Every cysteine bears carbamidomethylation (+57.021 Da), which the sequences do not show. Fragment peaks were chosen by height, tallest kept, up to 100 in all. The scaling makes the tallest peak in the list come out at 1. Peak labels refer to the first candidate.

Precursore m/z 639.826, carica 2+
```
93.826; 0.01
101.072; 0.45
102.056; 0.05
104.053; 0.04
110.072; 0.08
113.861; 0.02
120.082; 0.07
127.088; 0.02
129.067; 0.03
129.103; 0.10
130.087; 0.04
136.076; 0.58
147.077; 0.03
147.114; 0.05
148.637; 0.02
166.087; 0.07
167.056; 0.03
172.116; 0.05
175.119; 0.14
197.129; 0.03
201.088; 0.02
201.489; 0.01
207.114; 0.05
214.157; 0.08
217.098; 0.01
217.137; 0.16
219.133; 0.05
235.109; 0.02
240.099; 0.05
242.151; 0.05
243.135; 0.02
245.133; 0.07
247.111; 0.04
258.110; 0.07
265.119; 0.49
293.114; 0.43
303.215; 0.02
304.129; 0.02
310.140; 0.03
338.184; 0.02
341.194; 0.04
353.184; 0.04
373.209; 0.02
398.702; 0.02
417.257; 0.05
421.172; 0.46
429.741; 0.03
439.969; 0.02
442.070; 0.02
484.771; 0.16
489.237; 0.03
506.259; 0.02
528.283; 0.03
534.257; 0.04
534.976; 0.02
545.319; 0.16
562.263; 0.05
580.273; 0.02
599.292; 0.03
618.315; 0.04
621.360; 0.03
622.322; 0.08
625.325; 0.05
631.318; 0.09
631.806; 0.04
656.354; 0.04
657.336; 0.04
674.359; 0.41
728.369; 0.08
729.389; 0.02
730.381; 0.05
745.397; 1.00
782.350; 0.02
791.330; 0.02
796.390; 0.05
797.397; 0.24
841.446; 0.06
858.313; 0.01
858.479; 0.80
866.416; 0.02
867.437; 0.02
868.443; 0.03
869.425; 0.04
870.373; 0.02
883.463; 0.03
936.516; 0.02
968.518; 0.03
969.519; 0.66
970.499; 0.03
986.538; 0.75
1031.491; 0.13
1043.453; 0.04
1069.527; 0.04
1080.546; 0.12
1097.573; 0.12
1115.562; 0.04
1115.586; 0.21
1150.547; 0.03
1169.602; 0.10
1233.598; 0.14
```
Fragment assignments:
y1 175.119
y6 745.397
y6++ 373.209
y7 858.479
y7++ 429.741
y8 986.538
y9 1115.586
b2 293.114
b3 421.172
b4 534.257
b5 631.318
y6-NH3 728.369
y7-NH3 841.446
y8-NH3 969.519
y9-H2O 1097.573
a2 265.119
a4 506.259
internal QI-CO 214.157
internal EQ-H2O 240.099
internal QI 242.151
internal M(+15.99)V 247.111
internal EQ 258.110
immonium Q 101.072
immonium E 102.056
immonium M 104.053
immonium Y 136.076
Hits:
1. YEQIPM(+15.99)VLNR | low
2. YEQPIM(+15.99)VLNR | very low
Measured neutral mass: 1277.637 Da

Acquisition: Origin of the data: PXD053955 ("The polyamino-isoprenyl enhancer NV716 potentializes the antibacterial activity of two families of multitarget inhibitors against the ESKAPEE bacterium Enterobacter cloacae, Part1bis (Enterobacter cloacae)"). Organism of origin: Enterobacter cloacae. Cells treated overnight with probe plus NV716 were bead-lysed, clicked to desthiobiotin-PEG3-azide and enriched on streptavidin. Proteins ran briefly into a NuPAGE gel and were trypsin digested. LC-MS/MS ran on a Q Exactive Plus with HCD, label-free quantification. Experimental condition: strain: ATCC 23355; material: cell lysate; extract: streptavidin enrichment of click-labelled proteins. Protease used: trypsin. Instrument: Q Exactive Plus. Fragments with a clear isotope pattern were recalculated as singly charged ions.